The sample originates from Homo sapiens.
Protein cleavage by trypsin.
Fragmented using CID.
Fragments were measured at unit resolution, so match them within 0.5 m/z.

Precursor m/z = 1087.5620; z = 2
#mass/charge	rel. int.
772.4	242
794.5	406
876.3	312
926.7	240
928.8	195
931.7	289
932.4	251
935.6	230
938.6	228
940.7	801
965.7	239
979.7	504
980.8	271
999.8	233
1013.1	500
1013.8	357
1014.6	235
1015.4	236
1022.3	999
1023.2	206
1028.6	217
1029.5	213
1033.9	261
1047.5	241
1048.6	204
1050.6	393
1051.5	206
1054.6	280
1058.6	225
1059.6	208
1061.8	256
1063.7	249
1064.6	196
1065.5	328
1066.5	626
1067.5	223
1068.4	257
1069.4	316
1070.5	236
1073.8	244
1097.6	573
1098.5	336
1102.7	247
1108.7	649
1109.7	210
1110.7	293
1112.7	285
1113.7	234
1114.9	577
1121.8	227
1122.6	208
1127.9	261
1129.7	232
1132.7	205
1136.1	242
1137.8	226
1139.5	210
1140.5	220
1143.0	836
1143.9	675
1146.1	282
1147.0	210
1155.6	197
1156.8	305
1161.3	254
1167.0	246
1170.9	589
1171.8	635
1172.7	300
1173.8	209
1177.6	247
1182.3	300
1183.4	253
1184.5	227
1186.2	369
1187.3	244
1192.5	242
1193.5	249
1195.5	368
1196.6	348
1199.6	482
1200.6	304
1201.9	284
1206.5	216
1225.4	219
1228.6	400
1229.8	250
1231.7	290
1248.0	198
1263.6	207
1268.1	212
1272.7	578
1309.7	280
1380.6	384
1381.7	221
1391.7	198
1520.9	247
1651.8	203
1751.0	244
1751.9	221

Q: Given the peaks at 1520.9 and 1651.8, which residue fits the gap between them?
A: Spacing 130.9 -> methionine (M), residue mass 131.0.

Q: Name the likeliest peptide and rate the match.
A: KTPIQILGQEPDAEMVEYL
Estimated probability: 99%

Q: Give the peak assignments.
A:
| m/z | ion |
|---|---|
| 794.5 | b7 |
| 940.7 | b17^2+ |
| 979.7 | b9 |
| 980.8 | b9 13C |
| 1022.3 | b18^2+ |
| 1066.5 | y9 |
| 1067.5 | y9 13C |
| 1108.7 | b10 |
| 1109.7 | b10 13C |
| 1177.6 | y10-H2O |
| 1195.5 | y10 |
| 1196.6 | y10 13C |
| 1380.6 | y12 |
| 1381.7 | y12 13C |
| 1391.7 | b13 |
| 1520.9 | b14 |
| 1651.8 | b15 |
| 1751.0 | b16 |
| 1751.9 | b16 13C |

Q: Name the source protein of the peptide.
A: Angiomotin (AMOT, Q4VCS5), residues 1065 to 1083.

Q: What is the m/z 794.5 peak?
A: That peak, m/z 794.5, is b7: the first 7 residues (KTPIQIL), charge 1+.

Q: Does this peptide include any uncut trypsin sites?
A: 1, C-terminal to K1.